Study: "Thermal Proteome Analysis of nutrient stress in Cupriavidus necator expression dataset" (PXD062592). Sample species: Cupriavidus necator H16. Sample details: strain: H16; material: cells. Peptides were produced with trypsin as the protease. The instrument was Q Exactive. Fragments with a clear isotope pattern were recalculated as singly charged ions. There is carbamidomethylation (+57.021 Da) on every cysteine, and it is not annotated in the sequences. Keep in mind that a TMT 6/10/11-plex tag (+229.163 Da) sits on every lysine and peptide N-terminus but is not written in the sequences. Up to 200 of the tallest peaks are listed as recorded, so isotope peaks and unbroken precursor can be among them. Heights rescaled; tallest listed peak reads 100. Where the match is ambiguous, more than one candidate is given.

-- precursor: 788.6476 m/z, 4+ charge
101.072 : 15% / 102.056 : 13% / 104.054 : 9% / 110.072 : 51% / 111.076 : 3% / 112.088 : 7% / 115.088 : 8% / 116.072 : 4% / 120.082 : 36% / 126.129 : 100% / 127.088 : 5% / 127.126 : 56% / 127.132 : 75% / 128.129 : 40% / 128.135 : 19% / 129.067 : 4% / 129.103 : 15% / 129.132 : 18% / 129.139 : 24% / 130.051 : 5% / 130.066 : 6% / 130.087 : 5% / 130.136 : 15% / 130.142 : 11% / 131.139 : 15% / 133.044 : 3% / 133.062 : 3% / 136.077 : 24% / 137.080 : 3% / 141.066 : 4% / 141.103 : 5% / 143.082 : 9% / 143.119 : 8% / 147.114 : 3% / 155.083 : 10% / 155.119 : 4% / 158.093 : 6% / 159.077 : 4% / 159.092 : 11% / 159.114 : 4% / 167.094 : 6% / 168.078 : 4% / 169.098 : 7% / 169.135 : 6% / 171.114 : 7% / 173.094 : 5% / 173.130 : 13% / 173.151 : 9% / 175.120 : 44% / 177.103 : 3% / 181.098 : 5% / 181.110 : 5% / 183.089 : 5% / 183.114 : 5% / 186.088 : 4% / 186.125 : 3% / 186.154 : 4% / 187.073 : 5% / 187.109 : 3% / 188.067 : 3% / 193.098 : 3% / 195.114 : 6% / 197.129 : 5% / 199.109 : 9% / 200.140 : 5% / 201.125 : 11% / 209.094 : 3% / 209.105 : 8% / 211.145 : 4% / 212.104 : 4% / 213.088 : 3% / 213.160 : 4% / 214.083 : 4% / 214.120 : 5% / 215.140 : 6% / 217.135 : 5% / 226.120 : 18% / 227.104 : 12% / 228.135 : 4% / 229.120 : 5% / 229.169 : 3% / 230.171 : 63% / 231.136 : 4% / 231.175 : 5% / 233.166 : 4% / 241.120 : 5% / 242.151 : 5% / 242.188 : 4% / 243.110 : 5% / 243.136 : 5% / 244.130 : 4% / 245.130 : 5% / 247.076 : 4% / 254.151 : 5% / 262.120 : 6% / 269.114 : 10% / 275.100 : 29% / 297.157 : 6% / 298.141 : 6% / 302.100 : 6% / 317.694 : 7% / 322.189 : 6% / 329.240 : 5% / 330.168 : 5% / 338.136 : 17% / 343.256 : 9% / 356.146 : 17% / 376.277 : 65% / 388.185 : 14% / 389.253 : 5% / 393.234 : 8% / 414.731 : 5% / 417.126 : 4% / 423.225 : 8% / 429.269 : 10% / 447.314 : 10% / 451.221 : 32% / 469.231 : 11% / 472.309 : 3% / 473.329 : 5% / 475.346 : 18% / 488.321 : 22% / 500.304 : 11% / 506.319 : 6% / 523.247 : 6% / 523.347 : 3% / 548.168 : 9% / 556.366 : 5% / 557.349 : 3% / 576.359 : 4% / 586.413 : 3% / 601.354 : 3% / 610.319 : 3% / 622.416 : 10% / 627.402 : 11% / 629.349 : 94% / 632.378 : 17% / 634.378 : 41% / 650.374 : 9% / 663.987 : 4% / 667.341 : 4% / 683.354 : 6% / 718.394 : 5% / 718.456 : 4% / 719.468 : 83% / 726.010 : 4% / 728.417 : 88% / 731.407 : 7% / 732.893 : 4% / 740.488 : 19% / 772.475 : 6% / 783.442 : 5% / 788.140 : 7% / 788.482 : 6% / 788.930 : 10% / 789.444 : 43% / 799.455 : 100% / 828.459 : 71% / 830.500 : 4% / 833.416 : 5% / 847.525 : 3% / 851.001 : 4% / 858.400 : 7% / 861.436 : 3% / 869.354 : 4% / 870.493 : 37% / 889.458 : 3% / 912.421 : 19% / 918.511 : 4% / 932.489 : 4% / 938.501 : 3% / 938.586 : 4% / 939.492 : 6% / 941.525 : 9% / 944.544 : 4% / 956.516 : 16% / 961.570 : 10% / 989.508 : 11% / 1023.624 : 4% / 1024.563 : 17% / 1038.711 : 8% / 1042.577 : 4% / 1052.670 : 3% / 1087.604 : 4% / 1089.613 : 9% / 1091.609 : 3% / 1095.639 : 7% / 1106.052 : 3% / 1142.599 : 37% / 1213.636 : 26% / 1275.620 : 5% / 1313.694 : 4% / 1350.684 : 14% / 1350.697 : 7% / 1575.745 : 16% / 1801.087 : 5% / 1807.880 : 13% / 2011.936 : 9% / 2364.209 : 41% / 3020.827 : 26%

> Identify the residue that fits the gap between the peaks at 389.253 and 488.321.
The gap comes to 99.068. The residue that fits is valine (V), residue mass 99.068.

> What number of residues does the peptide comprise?
Residues: 28.

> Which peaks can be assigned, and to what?
Imm-Q 101.072, Imm-E 102.056, Imm-M 104.054, Imm-H 110.072, Imm-H+i 111.076, Imm-R-17 112.088, reporter 126.129, reporter 127.126, reporter 127.132, reporter 128.129, reporter 128.135, reporter 129.132, reporter 129.139, reporter 130.136, reporter 130.142, reporter 131.139, y_1-17 158.093, Imm-W 159.092, y_1 175.120, y_3-18^2 186.125, int AAA 214.120, int PGA 226.120, cleaved tag 230.171, cleaved tag+i 231.175, int VAA 242.151, int AAT 244.130, int DDA 302.100, int IHA 322.189, y_3 389.253, y_8^2 414.731, int DDAD 417.126, b_2 429.269, a_3 472.309, y_4 488.321, b_3 500.304, a_4 601.354, b_4 629.349, y_12-17^2 667.341, b_5 728.417, y_7 731.407, b_6 799.455, y_8 828.459, b_7 870.493, y_9-18 938.501, y_9-17 939.492, b_8 941.525, y_9 956.516, b_9-18 1024.563, b_9 1042.577, y_10 1142.599, y_11 1213.636, y_12 1350.697

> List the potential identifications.
  AQAEVAAATVMDDADIHAWQPGADVTIR | 99%

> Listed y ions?
y1, y3, y4, y7, y8, y9, y10, y11 and y12.